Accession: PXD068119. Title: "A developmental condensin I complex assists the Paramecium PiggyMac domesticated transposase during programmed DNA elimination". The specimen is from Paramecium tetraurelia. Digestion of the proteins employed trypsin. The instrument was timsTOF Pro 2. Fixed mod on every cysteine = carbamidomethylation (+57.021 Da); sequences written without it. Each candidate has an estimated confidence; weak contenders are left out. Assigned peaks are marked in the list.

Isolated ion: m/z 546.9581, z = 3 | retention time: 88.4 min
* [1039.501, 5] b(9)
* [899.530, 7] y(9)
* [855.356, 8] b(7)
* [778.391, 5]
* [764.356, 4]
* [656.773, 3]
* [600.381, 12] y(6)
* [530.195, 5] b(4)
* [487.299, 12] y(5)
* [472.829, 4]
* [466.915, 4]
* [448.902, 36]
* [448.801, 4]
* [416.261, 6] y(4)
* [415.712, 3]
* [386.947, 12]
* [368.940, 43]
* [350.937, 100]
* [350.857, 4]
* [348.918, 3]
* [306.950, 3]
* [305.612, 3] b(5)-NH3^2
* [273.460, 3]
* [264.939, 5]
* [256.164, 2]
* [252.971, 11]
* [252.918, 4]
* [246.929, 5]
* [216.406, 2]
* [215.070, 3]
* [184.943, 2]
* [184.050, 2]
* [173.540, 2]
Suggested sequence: DHYNPIDIALAIAGR
Chance of being right: 0.90
PTMs: none
Chemical formula: C73H115N21O22
Backbone bonds with an ion: 6 of 14
Residues whose order the peaks leave open: D1-N4, P5-I6, I8-A9, I12-R15